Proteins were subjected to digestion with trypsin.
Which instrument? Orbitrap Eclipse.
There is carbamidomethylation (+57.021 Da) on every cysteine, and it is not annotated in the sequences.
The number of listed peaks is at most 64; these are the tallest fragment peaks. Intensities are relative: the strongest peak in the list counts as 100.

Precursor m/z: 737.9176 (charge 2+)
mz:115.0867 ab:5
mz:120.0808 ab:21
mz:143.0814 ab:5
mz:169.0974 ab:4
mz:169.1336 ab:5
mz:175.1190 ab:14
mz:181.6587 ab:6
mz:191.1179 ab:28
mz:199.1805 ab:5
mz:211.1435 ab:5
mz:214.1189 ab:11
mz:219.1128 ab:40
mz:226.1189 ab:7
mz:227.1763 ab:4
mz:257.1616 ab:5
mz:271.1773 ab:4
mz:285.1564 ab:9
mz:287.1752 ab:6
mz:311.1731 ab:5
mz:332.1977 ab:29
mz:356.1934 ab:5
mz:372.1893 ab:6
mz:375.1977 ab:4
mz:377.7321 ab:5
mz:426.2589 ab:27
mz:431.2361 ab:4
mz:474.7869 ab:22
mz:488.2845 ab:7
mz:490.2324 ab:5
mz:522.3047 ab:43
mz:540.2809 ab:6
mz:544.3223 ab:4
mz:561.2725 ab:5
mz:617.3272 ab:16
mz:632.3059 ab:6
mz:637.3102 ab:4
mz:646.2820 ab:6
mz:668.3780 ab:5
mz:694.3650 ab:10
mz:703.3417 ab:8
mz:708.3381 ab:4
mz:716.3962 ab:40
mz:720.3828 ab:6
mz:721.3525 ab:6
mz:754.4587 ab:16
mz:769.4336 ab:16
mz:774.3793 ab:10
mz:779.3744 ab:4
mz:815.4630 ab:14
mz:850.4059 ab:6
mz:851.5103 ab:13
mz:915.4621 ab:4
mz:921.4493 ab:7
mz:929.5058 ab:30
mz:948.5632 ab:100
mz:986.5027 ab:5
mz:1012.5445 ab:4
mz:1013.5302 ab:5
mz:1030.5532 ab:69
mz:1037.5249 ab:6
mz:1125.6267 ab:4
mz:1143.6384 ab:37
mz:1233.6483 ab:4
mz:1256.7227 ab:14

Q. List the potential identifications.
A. AFLLTNVVELAER
Match probability: 99%

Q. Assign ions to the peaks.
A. [(175.1190, "y1"), (375.1977, "y3"), (488.2845, "y4"), (617.3272, "y5"), (716.3962, "y6"), (815.4630, "y7"), (929.5058, "y8"), (1030.5532, "y9"), (1143.6384, "y10"), (1256.7227, "y11"), (219.1128, "b2"), (332.1977, "b3"), (1012.5445, "y9-H2O"), (1013.5302, "y9-NH3"), (1125.6267, "y10-H2O"), (191.1179, "a2"), (199.1805, "internal LL-CO"), (227.1763, "internal LL"), (120.0808, "immonium F")]
Apparently also in the isolation window: AAAAAFEAAFAATVPPPLIAANR (3+), giving b2 143.0814, b3 214.1189, b4 285.1564, b5 356.1934, y4 431.2361, y5 544.3223, b7 632.3059, b8 703.3417, y7 754.4587, b9 774.3793, y8 851.5103, b10 921.4493, y9 948.5632